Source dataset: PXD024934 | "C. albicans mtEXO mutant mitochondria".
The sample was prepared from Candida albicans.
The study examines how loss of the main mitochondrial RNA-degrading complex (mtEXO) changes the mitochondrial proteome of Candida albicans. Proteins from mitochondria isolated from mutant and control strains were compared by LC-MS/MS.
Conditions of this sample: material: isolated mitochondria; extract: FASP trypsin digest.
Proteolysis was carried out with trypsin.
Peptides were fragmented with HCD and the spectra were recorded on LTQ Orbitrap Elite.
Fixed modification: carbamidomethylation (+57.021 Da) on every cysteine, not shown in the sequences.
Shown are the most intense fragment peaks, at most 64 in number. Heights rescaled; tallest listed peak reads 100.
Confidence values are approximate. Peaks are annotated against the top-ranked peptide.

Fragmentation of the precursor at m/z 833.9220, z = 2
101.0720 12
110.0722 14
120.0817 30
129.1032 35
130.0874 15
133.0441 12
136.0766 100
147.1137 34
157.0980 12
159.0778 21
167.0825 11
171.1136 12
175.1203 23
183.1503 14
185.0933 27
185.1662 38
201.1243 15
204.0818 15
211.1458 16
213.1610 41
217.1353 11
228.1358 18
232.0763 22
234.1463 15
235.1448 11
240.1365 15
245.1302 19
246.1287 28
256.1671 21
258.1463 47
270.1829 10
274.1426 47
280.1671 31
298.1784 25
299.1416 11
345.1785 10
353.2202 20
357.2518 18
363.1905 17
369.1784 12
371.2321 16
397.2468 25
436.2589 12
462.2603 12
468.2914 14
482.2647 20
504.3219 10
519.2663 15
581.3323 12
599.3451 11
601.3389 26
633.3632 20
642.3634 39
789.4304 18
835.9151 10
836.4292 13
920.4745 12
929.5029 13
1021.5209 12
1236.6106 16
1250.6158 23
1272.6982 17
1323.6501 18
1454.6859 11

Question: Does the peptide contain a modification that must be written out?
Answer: Negative.

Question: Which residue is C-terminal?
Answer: The residue is arginine (R).

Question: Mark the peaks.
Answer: 120.0817: imm(F); 175.1203: y1; 185.1662: a2; 213.1610: b2; 642.3634: y6; 789.4304: y7; 920.4745: y8; 1021.5209: y9; 1236.6106: y12; 1323.6501: y13; 1454.6859: y14

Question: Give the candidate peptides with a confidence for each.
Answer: IVMSGGTTMFPGIAER
Probability correct: 99%
Next best: n/a